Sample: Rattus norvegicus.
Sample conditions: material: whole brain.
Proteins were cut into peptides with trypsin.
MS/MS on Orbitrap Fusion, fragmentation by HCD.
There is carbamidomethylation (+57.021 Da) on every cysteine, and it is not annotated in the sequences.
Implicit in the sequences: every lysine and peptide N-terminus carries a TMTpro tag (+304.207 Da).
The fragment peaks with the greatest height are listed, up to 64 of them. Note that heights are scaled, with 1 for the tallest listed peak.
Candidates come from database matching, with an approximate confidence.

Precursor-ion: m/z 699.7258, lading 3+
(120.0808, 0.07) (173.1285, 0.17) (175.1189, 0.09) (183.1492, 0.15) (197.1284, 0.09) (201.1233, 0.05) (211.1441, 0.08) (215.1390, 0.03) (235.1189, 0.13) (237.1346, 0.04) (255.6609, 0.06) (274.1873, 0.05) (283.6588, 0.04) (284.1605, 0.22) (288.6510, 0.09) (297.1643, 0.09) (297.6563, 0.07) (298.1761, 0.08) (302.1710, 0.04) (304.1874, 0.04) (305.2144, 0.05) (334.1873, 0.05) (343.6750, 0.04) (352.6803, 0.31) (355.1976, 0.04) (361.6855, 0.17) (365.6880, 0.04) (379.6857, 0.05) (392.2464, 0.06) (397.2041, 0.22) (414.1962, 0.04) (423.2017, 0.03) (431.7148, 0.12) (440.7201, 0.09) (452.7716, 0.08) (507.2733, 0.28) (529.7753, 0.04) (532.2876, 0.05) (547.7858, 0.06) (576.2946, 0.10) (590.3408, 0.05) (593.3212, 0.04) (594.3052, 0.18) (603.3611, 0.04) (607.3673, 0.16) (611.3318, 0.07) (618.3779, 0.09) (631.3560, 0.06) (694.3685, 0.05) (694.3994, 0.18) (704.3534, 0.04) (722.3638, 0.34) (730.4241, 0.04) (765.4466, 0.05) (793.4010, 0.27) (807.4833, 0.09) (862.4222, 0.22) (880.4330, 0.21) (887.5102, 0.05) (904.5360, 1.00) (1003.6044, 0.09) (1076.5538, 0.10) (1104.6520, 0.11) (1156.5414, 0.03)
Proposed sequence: SDSQASLTVPLSPHVVR [0.99]
Modified residues: only the fixed ones | Molecular formula: C85[13C]7H154N24[15N]2O29 | Error: +0.2 ppm | Share of listed intensity explained: 72% | Cleavages seen: 15 of 16 | Protein match: SMCR8-C9orf72 complex subunit (Smcr8, D3ZJR6) | Location: 486-502 | Observed mass: 2096.156 Da
Marked peaks: {"internal SL-CO": 173.1285, "y1": 175.1189, "internal PL-CO": 183.1492, "internal VP": 197.1284, "internal SL": 201.1233, "internal PL": 211.1441, "internal LT": 215.1390, "internal PH": 235.1189, "internal HV": 237.1346, "y4++": 255.6609, "y2": 274.1873, "internal SLT-H2O": 284.1605, "internal TVP": 298.1761, "internal SLT": 302.1710, "y5++": 304.1874, "intact tag": 305.2144, "internal PHV": 334.1873, "b1": 392.2464, "y8++": 452.7716, "b2": 507.2733, "internal PLSPH": 532.2876, "b3-H2O": 576.2946, "y5-NH3": 590.3408, "b3": 594.3052, "y5": 607.3673, "internal PLSPHV": 631.3560, "a4": 694.3685, "y6": 694.3994, "b4-H2O": 704.3534, "b4": 722.3638, "b5": 793.4010, "y7": 807.4833, "b6-H2O": 862.4222, "b6": 880.4330, "y8-NH3": 887.5102, "y8": 904.5360, "y9": 1003.6044, "b8-H2O": 1076.5538, "y10": 1104.6520}